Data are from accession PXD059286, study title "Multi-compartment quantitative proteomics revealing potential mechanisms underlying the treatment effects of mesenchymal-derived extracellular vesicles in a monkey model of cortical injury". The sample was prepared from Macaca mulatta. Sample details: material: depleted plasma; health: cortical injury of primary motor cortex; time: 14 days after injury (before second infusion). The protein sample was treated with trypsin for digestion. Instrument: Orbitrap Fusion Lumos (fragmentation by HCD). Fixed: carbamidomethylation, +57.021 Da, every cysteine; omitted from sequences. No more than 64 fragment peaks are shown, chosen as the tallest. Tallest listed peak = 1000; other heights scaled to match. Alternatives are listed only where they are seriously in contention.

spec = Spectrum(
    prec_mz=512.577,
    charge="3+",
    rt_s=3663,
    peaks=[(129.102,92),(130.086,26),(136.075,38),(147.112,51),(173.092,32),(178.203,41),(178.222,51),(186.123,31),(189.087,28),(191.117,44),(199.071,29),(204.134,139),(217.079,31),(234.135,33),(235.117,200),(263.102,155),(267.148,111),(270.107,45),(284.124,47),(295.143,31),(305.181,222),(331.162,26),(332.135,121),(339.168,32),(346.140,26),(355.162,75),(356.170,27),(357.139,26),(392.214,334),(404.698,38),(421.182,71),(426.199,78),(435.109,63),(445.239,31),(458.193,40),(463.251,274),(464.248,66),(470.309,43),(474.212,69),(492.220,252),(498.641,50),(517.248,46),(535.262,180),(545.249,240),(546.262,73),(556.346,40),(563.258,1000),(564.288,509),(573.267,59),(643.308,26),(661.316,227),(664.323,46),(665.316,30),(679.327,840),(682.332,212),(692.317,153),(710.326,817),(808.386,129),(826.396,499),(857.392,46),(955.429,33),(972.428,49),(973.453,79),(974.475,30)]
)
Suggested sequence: HPDAAAFFDTASTGK - near certain
Bond coverage: 12 of 14
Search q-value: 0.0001
Explained peaks:
129.102: y1-H2O
130.086: y1-NH3
147.112: y1
173.092: int. TA
186.123: y2-H2O
189.087: int. ST
204.134: y2
235.117: b2
263.102: int. FD
267.148: int. FF-CO
284.124: int. PDA
295.143: int. FF
305.181: y3
331.162: y7-H2O++
332.135: b3-H2O
355.162: int. PDAA
392.214: y4
404.698: y8-H2O++
421.182: b4
426.199: int. PDAAA
445.239: y5-H2O
463.251: y5
474.212: b5-H2O
492.220: b5
535.262: a6
545.249: b6-H2O
563.258: b6
573.267: int. PDAAAF
661.316: y7-H2O
679.327: y7
682.332: a7
692.317: b7-H2O
710.326: b7
808.386: y8-H2O
826.396: y8
857.392: b8
972.428: b9
973.453: y9